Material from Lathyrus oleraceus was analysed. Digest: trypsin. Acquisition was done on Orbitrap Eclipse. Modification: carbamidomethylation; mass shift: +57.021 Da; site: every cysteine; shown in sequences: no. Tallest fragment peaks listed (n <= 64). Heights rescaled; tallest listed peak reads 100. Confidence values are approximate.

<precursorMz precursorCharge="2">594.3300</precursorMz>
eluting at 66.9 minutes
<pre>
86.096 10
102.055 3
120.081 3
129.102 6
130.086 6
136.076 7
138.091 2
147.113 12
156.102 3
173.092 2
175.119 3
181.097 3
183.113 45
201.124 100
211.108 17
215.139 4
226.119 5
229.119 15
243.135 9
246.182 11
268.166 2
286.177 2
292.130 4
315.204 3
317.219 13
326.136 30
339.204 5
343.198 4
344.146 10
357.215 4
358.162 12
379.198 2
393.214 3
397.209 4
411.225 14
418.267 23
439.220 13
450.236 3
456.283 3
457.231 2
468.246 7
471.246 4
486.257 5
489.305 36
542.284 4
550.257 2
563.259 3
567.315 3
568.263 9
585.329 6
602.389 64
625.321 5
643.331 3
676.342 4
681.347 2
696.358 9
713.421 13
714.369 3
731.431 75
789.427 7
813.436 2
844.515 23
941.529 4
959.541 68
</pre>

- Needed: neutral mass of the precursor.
  Using (m/z − 1.00728) × 2, the mass is 1186.645 Da.

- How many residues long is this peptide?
  The peptide has 11 residues.

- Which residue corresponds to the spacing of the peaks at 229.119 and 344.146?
  Difference 115.027, in line with aspartate (D) (residue mass 115.027).

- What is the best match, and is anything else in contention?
  EVDLELATAVK
Confidence in the match: near certain, 99%

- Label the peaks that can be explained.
  147.11 y1 | 246.18 y2 | 317.22 y3 | 418.27 y4 | 489.31 y5 | 602.39 y6 | 731.43 y7 | 844.52 y8 | 959.54 y9 | 229.12 b2 | 344.15 b3 | 457.23 b4 | 129.10 y1-H2O | 130.09 y1-NH3 | 713.42 y7-H2O | 357.22 y7-H2O²⁺ | 941.53 y9-H2O | 211.11 b2-H2O | 326.14 b3-H2O | 439.22 b4-H2O | 568.26 b5-H2O | 681.35 b6-H2O | 102.06 a1 | 201.12 a2 | 585.33 precursor-H2O²⁺ | 173.09 internal AT | 215.14 internal LE-CO | 243.14 internal LE | 268.17 internal LAT-H2O | 286.18 internal LAT | 343.20 internal ATAV | 358.16 internal DLE | 471.25 internal DLEL | 86.10 imm. L/I

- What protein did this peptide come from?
  Acetyl-coenzyme A carboxylase carboxyl transferase subunit alpha, chloroplastic (ACCA, Q41008, Pisum sativum), residues 744 to 754 (other genes whose proteins hold it: 1).

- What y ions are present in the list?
  y1, y2, y3, y4, y5, y6, y7, y8 and y9.

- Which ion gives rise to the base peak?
  The peak at m/z 201.124 is the ion a2, which here means the first 2 residues (EV), charge 1+, minus CO.

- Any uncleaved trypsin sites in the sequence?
  No, none.